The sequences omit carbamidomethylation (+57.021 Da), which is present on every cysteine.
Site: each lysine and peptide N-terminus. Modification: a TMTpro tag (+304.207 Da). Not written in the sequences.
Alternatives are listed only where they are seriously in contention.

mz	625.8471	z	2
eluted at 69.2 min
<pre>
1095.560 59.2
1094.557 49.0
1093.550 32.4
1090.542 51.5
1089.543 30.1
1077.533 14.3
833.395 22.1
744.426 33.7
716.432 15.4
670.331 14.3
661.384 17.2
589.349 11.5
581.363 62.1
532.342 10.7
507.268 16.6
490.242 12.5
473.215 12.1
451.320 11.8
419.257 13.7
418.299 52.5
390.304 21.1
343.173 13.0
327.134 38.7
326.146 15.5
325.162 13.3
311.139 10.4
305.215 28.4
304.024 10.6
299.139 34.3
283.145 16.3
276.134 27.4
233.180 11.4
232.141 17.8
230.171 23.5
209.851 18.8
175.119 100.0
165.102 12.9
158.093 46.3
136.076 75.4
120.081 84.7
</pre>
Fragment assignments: 175.119 -> y1, 120.081 -> F immonium, 136.076 -> Y immonium, 581.363 -> b2, 418.299 -> b1, 158.093 -> y1-NH3, 327.134 -> int(YY), 299.139 -> int(YY-CO), 744.426 -> b3, 305.215 -> intact tag, 276.134 -> int(FQ), 833.395 -> y6, 390.304 -> a1, 232.141 -> y2, 507.268 -> y4, 283.145 -> int(YF-CO), 716.432 -> a3, 670.331 -> y5, 343.173 -> y3-NH3, 490.242 -> y4-NH3, 311.139 -> int(YF)
Match: LYYFQGR
Match confidence: very high
Other possibilities: none
Monoisotopic mass: 1249.6780 Da
Precursor error: +1.3 ppm
Intensity explained: 64%
Backbone bonds with an ion: 5 of 6
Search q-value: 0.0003
Measured neutral mass: 1249.680 Da
Order not shown by the fragments: F4-Q5

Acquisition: Sample: Rattus norvegicus. Experimental condition: strain: Wistar (RjHan:WI), male; material: liver; fraction: 1. The enzyme used for digestion was trypsin. Measured on Q Exactive HF (HCD).